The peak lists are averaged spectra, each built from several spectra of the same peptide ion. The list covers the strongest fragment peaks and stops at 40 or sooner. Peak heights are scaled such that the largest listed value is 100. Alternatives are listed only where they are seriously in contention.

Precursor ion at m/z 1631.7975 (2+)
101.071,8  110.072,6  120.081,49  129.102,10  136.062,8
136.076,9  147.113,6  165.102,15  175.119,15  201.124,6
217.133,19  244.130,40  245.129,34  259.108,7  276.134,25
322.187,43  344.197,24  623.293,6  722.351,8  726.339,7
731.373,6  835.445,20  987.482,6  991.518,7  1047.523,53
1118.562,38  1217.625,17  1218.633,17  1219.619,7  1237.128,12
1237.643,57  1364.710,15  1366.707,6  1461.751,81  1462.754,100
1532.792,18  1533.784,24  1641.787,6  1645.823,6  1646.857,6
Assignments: 175.119 [y1 +R]; 322.187 [y2 +F]; 623.293 [y4 +WD]; 835.445 [y6 +IV]; 1047.523 [y8 +PD]; 1118.562 [y9 +A]; 1217.625 [y10 +V]; 1364.710 [y11 +F]; 1461.751 [y12 +P]; 1532.792 [y13 +A]; 217.133 [int(PF-CO)]; 245.129 [int(PF)]; 344.197 [int(PFV)]; 726.339 [int(PDIVWD)]; 110.072 [imm H]; 120.081 [imm F]; 1218.633 [y10 13C]; 1219.619 [y10 13C2]; 1462.754 [y12 13C]; 1533.784 [y13 13C]
Assignment: TGIDIDM(ox)HIDAASGGFLAPFVAPDIVWDFR - 85%
PTMs: oxidation on M7
Formula: C150H220N36O44S
Calculated monoisotopic mass: 3261.5805 Da
Share of listed intensity explained: 70%
Bonds covered: 10 of 29
Order taken from the database: T1-L17, P23-D24, I25-V26, W27-D28

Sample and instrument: The sample was taken from Escherichia coli. Fragmentation was done with HCD.